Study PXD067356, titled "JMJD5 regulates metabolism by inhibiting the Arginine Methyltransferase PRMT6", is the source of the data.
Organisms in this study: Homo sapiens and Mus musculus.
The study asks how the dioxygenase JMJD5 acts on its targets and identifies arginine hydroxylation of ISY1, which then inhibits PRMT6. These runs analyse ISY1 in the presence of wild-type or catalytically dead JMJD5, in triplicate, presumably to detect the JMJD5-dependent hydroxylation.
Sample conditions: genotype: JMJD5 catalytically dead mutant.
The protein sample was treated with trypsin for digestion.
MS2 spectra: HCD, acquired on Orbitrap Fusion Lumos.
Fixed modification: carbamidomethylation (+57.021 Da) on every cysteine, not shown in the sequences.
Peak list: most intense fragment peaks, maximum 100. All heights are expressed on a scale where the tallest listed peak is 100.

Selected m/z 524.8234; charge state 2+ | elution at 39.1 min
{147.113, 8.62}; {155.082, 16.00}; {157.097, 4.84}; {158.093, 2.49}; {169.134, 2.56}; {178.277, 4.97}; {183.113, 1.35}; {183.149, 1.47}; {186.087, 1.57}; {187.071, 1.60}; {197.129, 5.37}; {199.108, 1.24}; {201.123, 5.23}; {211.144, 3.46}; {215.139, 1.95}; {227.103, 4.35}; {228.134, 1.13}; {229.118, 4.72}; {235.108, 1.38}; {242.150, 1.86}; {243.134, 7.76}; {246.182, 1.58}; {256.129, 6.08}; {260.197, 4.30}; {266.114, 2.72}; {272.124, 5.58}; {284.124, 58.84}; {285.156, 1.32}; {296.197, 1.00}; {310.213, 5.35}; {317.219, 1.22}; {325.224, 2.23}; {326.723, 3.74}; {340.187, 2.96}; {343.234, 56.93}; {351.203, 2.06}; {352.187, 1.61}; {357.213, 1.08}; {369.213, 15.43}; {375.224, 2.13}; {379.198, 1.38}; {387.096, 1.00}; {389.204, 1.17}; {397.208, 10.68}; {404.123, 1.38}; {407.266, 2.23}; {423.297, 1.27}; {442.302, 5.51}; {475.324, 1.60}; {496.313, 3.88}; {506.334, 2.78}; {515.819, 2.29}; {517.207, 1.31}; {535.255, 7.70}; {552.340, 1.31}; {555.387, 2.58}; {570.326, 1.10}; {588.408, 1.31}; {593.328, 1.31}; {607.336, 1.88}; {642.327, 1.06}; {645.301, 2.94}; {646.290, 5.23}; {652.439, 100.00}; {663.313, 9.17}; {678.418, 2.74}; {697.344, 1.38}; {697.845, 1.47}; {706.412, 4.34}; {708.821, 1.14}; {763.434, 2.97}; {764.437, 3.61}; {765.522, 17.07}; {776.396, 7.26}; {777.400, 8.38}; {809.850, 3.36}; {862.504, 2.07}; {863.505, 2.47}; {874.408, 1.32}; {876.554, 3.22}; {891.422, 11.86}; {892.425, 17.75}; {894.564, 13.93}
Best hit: GPELPLVPVK (confidence 99%)
Formula: C50H85N11O13; Theoretical neutral mass: 1047.6328 Da; Error: -0.6 ppm; Explained intensity: 71%; Cleavages seen: 9 of 9; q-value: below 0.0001; Order not fixed by the main ion series: none
Fragment assignments: y1 147.11, b2 155.08, internal VP-CO 169.13, internal LP-CO 183.15, internal VP 197.13, internal PE-CO 199.11, internal LP 211.14, internal EL-CO 215.14, internal PE 227.10, internal EL 243.13, y2 246.18, a3 256.13, b3-H2O 266.11, b3 284.12, internal VPV 296.20, internal PLV 310.21, y3-H2O 325.22, y6^2+ 326.72, internal PEL 340.19, y3 343.23, a4 369.21, b4-H2O 379.20, b4 397.21, internal PLVP 407.27, internal LPLV 423.30, y4 442.30, y9^2+ 496.31, internal PLVPV 506.33, p-H2O^2+ 515.82, y5 555.39, y6 652.44, a7 678.42, b7 706.41, y7 765.52, y8-H2O 876.55, y8 894.56